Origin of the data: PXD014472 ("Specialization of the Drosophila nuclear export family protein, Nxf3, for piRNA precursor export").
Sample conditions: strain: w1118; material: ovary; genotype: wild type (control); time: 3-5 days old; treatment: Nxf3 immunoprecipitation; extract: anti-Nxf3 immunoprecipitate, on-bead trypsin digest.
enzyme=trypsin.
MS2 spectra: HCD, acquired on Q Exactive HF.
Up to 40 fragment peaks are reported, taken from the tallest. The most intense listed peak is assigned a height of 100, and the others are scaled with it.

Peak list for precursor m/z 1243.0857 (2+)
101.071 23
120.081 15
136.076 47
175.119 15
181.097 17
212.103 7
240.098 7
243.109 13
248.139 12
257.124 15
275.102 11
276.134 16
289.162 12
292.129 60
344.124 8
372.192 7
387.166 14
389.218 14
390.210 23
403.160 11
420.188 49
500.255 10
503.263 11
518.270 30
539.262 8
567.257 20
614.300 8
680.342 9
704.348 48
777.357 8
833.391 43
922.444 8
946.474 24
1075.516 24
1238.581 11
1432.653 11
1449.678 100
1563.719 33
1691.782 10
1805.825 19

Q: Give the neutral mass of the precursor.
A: It comes to 2484.157 Da, via (m/z − 1.00728) × 2.

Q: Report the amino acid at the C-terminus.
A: Residue: arginine (R).

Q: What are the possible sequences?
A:
- YQQFLNQNPNYEIEWQTNR (0.99)

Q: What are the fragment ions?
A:
- immonium Q, 101.071
- immonium F, 120.081
- immonium Y, 136.076
- y1, 175.119
- int NP, 212.103
- int NQ, 243.109
- int QF-CO, 248.139
- int QQ, 257.124
- b2-NH3, 275.102
- int QF, 276.134
- y2, 289.162
- b2, 292.129
- int QFL, 389.218
- y3, 390.210
- b3-NH3, 403.160
- b3, 420.188
- y4-H2O, 500.255
- int QFLN, 503.263
- y4, 518.270
- a4, 539.262
- b4, 567.257
- b5, 680.342
- y5, 704.348
- b6-NH3, 777.357
- y6, 833.391
- b7, 922.444
- y7, 946.474
- y8, 1075.516
- y9, 1238.581
- y11-NH3, 1432.653
- y11, 1449.678
- y12, 1563.719
- y13, 1691.782
- y14, 1805.825

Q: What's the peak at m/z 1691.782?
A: Peak at m/z 1691.782, assigned y13: the last 13 residues (QNPNYEIEWQTNR), charge 1+.

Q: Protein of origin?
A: Zinc finger matrin-type protein CG9776 (CG9776, Q9V468), residues 574 to 592 (not unique: other genes encoding it, 1).

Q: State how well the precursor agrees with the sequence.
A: Theoretical m/z 1243.0802; mass error +4.4 ppm.

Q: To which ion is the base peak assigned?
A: Peak at m/z 1449.678, assigned y11: the last 11 residues (PNYEIEWQTNR), charge 1+.